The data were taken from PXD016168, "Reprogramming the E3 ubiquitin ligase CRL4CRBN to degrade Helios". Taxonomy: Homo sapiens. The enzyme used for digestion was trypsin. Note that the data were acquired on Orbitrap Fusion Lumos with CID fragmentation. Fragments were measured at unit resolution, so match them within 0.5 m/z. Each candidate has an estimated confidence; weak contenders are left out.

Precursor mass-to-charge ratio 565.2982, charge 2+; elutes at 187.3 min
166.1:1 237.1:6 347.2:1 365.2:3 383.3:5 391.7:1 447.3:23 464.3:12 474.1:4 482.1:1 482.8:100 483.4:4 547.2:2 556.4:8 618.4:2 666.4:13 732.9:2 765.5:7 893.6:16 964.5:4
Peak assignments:
166.1: y1
237.1: y2
347.2: y3-H2O
365.2: y3
447.3: b2-NH3
464.3: b2
556.4: p-H2O++
618.4: b4
666.4: y6
765.5: b5
893.6: b6
964.5: b7
Rank 1: (tmt)-SFPGFQAF
Probability: 99%
Backbone bonds with an ion: 5 of 7; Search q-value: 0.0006; Observed mass: 1128.582 Da; Termini: one end was not made by the enzyme; Residues whose order the peaks leave open: S1-F2, P3-G4